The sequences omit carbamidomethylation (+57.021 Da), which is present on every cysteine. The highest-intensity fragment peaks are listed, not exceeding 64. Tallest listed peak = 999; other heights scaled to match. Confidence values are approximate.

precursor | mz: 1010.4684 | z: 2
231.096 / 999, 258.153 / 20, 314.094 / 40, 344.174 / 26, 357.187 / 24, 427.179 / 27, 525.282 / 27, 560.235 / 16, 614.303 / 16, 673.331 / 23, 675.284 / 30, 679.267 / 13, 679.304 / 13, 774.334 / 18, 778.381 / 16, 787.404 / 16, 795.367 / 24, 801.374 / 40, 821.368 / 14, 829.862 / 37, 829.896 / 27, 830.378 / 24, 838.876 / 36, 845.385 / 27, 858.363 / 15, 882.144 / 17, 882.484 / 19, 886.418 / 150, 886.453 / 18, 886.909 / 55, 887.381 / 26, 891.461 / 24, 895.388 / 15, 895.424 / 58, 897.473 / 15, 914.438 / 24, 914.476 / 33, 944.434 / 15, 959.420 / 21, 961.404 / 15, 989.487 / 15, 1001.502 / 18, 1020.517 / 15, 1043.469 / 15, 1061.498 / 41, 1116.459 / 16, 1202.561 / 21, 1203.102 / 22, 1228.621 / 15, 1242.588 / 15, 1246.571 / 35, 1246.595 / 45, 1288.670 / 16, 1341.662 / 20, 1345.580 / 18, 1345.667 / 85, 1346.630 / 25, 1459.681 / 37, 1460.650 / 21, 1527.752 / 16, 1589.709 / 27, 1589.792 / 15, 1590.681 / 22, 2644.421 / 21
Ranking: {"WVASVEELM(+15.99)NAVDESIPD": "99%"}
Formula: C87H134N20O33S
Precursor mass error: +3.9 ppm
Share of listed intensity explained: 59%
Backbone bonds with an ion: 11 of 17
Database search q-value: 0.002
Fragment annotation:
231.096 / 999 [y2], 258.153 / 20 [a2], 314.094 / 40 [unknown], 344.174 / 26 [y3], 357.187 / 24 [b3], 427.179 / 27 [unknown], 525.282 / 27 [b5-H2O], 560.235 / 16 [y5], 614.303 / 16 [unknown], 673.331 / 23 [unknown], 675.284 / 30 [y6], 679.267 / 13 [unknown], 679.304 / 13 [unknown], 774.334 / 18 [y7], 778.381 / 16 [unknown], 787.404 / 16 [unknown], 795.367 / 24 [unknown], 801.374 / 40 [b7], 821.368 / 14 [unknown], 829.862 / 37 [unknown], 829.896 / 27 [unknown], 830.378 / 24 [unknown], 838.876 / 36 [unknown], 845.385 / 27 [y8], 858.363 / 15 [unknown], 882.144 / 17 [unknown], 882.484 / 19 [unknown], 886.418 / 150 [unknown], 886.453 / 18 [a8], 886.909 / 55 [unknown], 887.381 / 26 [unknown], 891.461 / 24 [unknown], 895.388 / 15 [unknown], 895.424 / 58 [unknown], 897.473 / 15 [unknown], 914.438 / 24 [unknown], 914.476 / 33 [b8], 944.434 / 15 [unknown], 959.420 / 21 [y9], 961.404 / 15 [unknown], 989.487 / 15 [unknown], 1001.502 / 18 [unknown], 1020.517 / 15 [unknown], 1043.469 / 15 [b9-H2O], 1061.498 / 41 [b9], 1116.459 / 16 [unknown], 1202.561 / 21 [y11-NH3], 1203.102 / 22 [unknown], 1228.621 / 15 [unknown], 1242.588 / 15 [unknown], 1246.571 / 35 [b11], 1246.595 / 45 [unknown], 1288.670 / 16 [unknown], 1341.662 / 20 [unknown], 1345.580 / 18 [unknown], 1345.667 / 85 [b12], 1346.630 / 25 [unknown], 1459.681 / 37 [y13-H2O], 1460.650 / 21 [b13], 1527.752 / 16 [unknown], 1589.709 / 27 [b14], 1589.792 / 15 [unknown], 1590.681 / 22 [unknown], 2644.421 / 21 [unknown]

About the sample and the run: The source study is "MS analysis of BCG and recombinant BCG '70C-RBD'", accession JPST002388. Enzyme used for proteolysis: trypsin. The measurements were made on TripleTOF 5600.